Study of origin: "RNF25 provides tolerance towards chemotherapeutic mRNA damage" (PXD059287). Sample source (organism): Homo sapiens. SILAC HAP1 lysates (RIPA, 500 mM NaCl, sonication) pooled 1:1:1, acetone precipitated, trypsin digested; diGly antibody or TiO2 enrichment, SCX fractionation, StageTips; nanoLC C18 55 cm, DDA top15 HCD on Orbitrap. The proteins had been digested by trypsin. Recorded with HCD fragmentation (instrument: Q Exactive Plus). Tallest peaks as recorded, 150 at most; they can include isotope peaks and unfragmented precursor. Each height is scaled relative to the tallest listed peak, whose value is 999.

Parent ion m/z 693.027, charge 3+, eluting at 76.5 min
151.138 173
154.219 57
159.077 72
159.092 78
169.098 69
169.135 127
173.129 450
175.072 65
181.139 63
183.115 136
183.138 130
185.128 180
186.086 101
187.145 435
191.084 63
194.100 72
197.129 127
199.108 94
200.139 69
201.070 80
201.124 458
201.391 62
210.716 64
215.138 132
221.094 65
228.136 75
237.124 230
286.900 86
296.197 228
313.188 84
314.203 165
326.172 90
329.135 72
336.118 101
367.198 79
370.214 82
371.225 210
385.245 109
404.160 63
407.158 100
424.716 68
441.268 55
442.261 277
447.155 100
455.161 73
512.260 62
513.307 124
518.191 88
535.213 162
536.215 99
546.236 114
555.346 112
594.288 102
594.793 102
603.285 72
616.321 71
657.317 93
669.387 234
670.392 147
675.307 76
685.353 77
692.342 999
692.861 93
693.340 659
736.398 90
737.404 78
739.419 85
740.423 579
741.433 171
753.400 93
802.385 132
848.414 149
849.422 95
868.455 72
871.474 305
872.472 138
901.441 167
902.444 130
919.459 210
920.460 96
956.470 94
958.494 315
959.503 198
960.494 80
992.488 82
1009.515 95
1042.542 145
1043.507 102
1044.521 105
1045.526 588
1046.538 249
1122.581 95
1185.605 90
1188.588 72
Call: VTIAQGYDALSSMANIAGYK[Label:2H(4)] (almost certain)
PTMs: a SILAC label on K20
Elemental formula: C91H141[2H]4N23O30S
Calculated monoisotopic mass: 2076.0499 Da
Share of listed intensity explained: 54%
Bond coverage: 15 of 19
Source protein: NAD(P) transhydrogenase, mitochondrial (NNT, Q13423)
Taxon: Homo sapiens
Measured neutral mass: 2076.059 Da
Order taken from the database: V1-T2, G6-D8, G18-Y19
Fragment assignments: 151.138 -> y1, 173.129 -> a2, 175.072 -> SS internal, 183.115 -> b2-H2O, 185.128 -> IA internal, 186.086 -> QG internal, 187.145 -> TI-CO internal, 197.129 -> TI-H2O internal, 200.139 -> NI-CO internal, 201.124 -> b2, 215.138 -> TI internal, 221.094 -> GY internal, 228.136 -> NI internal, 296.197 -> b3-H2O, 313.188 -> IAQ internal, 314.203 -> b3, 336.118 -> GYD internal, 371.225 -> y3, 385.245 -> b4, 404.160 -> SMAN internal, 407.158 -> GYDA internal, 442.261 -> y4, 513.307 -> b5, 555.346 -> y5, 669.387 -> y6, 670.392 -> y6 iso1, 740.423 -> y7, 741.433 -> y7 iso1, 848.414 -> b8, 849.422 -> b8 iso1, 871.474 -> y8, 872.472 -> y8 iso1, 901.441 -> b9-H2O, 902.444 -> b9-H2O iso1, 919.459 -> b9, 920.460 -> b9 iso1, 958.494 -> y9, 959.503 -> y9 iso1, 1045.526 -> y10, 1188.588 -> b12-H2O